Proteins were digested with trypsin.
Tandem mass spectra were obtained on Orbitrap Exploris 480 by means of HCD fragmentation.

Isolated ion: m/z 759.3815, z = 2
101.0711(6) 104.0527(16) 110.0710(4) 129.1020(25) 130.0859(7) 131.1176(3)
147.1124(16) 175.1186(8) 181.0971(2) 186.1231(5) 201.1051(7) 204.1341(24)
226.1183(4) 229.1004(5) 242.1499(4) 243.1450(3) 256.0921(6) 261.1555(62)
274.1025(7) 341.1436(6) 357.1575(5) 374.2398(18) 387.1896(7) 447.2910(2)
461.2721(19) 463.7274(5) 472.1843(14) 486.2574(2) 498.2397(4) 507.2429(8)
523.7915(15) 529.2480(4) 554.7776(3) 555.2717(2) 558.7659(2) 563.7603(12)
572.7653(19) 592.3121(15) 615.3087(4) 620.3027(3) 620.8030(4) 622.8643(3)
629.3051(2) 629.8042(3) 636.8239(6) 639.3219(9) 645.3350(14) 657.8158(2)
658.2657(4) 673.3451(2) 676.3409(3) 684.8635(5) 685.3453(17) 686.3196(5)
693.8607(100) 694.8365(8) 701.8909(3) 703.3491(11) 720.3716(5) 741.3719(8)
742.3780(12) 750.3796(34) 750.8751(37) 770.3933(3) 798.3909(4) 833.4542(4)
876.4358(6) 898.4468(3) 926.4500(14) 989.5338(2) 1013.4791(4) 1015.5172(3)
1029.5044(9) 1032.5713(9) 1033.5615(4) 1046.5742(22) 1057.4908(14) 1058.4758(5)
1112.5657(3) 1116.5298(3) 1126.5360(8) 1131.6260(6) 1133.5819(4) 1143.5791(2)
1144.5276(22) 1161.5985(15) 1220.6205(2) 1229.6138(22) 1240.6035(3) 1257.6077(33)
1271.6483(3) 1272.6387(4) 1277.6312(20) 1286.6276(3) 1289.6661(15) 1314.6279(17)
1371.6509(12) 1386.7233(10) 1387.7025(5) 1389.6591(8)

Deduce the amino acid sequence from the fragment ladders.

The precursor appears at m/z 759.3815 with charge 2+; its neutral mass is 1516.748 Da.

y series, C-terminal residue first, counted from water plus a proton (19.018):
y1 147.1124: +128.0946 = K
y2 204.1341: +57.0217 = G
y3 261.1555: +57.0214 = G
y4 374.2398: +113.0843 = L/I
y5 461.2721: +87.0323 = S
y6 592.3121: +131.0400 = M
y7 720.3716: +128.0595 = Q
y8 833.4542: +113.0826 = L/I
y10 1046.5742: +213.1200 = a gap that fits G + R, or N + V (order open)
y11 1161.5985: +115.0243 = D
y12 1289.6661: +128.0676 = Q
y13 1386.7233: +97.0572 = P
From the final y ion to the whole peptide (MH+): 131.03 = M

b series, N-terminal end first, starting from the mass of a proton (1.007):
b2 229.1004: +228.0931 = a gap that fits D + L/I, or E + V, or M + P, or N + N (order open)
b3 357.1575: +128.0571 = Q
b4 472.1843: +115.0268 = D
b ion 798.3909: +326.2066 = residues not identified by this step
b ion 926.4500: +128.0591 = Q
b ion 1057.4908: +131.0408 = M
b ion 1144.5276: +87.0368 = S
b ion 1257.6077: +113.0801 = L/I
b ion 1314.6279: +57.0202 = G
b ion 1371.6509: +57.0230 = G
Final b -> MH+ less water: 128.09 = K

These singly charged ions give only part of the sequence: MPQD<gap 213.1200>LQMSLGGK. L = Leu or Ile.

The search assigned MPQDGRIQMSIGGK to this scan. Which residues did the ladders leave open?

213.1200: GR, 213.123 by calculation
The whole peptide comes to 1516.749 Da, against 1516.748 measured.

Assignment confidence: 0.99
Interpreted peaks: [(693.8607, "y13++"), (261.1555, "y3"), (750.8751, "p-NH3++"), (750.3796, "p-H2O++"), (1257.6077, "b11"), (129.1020, "y1-H2O"), (204.1341, "y2"), (1046.5742, "y10"), (1144.5276, "b10"), (1229.6138, "a11"), (461.2721, "y5"), (572.7653, "b10++"), (374.2398, "y4"), (1314.6279, "b12"), (685.3453, "y13-NH3++"), (147.1124, "y1"), (104.0527, "M immonium"), (1289.6661, "y12"), (523.7915, "y10++"), (1161.5985, "y11"), (592.3121, "y6"), (926.4500, "b8"), (645.3350, "y12++"), (1057.4908, "b9"), (472.1843, "b4"), (1371.6509, "b13"), (563.7603, "b10-H2O++"), (703.3491, "y7-NH3"), (1386.7233, "y13"), (201.1051, "a2"), (130.0859, "y1-NH3"), (101.0711, "Q immonium"), (341.1436, "int PQD"), (636.8239, "y12-NH3++"), (357.1575, "b3"), (186.1231, "y2-H2O"), (720.3716, "y7"), (229.1004, "b2"), (463.7274, "b8++"), (226.1183, "int PQ"), (798.3909, "b7"), (620.8030, "b11-H2O++ iso1"), (242.1499, "int IQ"), (529.2480, "b9++"), (833.4542, "y8"), (1272.6387, "y12-NH3"), (1286.6276, "a12"), (770.3933, "a7"), (1271.6483, "y12-H2O"), (629.8042, "b11++ iso1"), (1116.5298, "a10"), (620.3027, "b11-H2O++"), (243.1450, "y3-H2O"), (657.8158, "b12++"), (629.3051, "b11++")]